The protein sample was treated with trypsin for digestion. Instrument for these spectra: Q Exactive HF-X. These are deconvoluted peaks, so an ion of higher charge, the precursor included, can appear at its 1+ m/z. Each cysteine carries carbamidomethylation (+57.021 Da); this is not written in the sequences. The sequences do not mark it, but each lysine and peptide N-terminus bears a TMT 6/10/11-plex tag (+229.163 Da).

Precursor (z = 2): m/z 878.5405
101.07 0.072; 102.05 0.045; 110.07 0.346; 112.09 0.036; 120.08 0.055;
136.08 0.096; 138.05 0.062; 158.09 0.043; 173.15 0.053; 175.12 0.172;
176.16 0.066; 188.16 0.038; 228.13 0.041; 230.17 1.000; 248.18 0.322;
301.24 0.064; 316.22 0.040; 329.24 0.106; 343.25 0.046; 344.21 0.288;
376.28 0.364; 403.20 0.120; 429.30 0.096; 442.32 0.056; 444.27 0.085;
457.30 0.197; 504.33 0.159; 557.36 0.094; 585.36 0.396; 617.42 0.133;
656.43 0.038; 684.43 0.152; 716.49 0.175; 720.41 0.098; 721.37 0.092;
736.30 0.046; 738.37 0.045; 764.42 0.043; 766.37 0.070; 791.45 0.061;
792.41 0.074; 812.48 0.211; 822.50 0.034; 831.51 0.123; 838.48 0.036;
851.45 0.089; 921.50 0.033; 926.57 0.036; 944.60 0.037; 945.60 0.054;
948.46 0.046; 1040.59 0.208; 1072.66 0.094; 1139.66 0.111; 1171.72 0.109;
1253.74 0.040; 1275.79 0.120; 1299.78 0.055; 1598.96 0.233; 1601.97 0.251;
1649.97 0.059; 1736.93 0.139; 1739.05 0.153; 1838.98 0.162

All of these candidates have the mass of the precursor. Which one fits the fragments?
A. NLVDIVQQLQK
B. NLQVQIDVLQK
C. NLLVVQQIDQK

Chosen: B (NLQVQIDVLQK).

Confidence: 99%
Peak identities:
Imm-Q 101.07
intact tag 230.17
a1 316.22
b1 344.21
y1 376.28
a2 429.30
b2 457.30
y2 504.33
a3 557.36
b3 585.36
y3 617.42
a4 656.43
b4 684.43
y4 716.49
b5 812.48
y5 831.51
y6 944.60
b7 1040.59
y7 1072.66
b8 1139.66
y8 1171.72
y9 1299.78